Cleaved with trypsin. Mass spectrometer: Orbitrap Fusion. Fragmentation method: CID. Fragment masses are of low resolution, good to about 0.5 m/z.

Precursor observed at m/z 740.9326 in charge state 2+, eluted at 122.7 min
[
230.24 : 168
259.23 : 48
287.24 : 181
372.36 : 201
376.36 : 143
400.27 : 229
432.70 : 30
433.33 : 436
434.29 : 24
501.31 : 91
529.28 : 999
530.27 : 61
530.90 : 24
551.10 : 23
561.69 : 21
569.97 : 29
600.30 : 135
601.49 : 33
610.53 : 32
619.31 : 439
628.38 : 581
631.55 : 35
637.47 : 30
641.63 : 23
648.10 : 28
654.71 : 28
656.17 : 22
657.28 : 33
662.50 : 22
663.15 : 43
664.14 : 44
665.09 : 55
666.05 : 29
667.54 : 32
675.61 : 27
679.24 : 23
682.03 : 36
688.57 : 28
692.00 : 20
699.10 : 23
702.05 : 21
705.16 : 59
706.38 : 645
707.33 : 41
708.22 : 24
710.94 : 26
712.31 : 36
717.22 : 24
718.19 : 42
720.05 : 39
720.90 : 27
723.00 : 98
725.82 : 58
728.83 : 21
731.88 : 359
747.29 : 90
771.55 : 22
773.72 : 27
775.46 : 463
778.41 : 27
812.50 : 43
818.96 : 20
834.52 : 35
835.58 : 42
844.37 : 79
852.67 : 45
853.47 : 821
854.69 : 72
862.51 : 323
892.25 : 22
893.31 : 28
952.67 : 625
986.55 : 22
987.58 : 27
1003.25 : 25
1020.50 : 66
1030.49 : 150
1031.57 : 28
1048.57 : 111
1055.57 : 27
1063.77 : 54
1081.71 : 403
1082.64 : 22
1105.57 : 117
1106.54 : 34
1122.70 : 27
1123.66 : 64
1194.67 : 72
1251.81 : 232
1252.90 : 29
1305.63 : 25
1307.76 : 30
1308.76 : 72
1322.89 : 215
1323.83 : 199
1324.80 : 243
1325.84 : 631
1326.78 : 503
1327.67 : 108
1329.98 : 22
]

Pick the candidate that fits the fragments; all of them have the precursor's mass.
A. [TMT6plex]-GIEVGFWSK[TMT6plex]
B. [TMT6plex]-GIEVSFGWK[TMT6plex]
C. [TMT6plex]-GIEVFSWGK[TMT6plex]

C, peptide [TMT6plex]-GIEVFSWGK[TMT6plex]. b and y ion matches: 10 for A, 12 for B and 16 for C.

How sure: 0.99
Assignments: a1 at 259.23, b1 at 287.24, a2 at 372.36, y1 at 376.36, b2 at 400.27, y2 at 433.33, y2 13C at 434.29, a3 at 501.31, b3 at 529.28, b3 13C at 530.27, a4 at 600.30, y3 at 619.31, b4 at 628.38, y4 at 706.38, y4 13C at 707.33, precursor-H2O^2+ at 731.88, b5 at 775.46, a6 at 834.52, y5 at 853.47, b6 at 862.51, y6 at 952.67, b7-H2O at 1030.49, b7-H2O 13C at 1031.57, b7 at 1048.57, y7 at 1081.71, y7 13C at 1082.64, b8 at 1105.57, b8 13C at 1106.54, y8 at 1194.67